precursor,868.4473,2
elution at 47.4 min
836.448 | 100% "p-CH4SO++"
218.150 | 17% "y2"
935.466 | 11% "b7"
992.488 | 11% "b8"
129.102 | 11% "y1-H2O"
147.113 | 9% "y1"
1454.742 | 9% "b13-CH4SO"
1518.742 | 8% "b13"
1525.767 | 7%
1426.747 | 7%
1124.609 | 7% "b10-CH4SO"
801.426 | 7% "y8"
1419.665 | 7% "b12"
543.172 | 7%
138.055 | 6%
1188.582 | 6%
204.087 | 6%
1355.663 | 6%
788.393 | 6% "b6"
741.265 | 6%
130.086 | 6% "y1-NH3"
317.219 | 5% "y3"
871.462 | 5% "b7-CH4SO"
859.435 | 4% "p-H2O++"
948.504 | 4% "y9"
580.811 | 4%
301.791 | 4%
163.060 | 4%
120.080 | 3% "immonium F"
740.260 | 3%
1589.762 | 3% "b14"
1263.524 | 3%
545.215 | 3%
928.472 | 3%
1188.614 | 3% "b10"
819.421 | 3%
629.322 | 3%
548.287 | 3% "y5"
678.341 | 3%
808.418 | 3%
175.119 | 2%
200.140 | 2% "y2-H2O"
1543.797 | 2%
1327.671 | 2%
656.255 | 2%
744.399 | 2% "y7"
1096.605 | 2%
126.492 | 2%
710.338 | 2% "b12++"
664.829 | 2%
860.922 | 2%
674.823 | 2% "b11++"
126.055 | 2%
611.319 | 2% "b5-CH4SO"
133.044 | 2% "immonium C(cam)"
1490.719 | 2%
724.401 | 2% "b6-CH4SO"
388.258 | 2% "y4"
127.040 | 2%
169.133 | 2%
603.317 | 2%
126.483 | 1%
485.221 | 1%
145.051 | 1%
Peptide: IM(ox)REEIFGPVC(cam)AVAK
How sure: firm
Mods: oxidation on M2 and carbamidomethylation on C11; Monoisotopic mass: 1734.8797 Da; Error: +0.2 ppm; Share of listed intensity explained: 69%; Bonds covered: 8 of 14; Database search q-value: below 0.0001; Protein match: Aldehyde dehydrogenase (SMACR_08869, A0A8S8ZEQ2); Residues: 393-407

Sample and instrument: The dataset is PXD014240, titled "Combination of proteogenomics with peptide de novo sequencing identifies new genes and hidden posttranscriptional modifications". The sample was prepared from Sordaria macrospora. Sample conditions: strain: R19027 (wild type); genotype: wild type; genome: PRJNA391581; material: mycelium; time: 7 days; medium: BMM liquid medium; method: trypsin digestion, pH 8. The digesting enzyme was trypsin.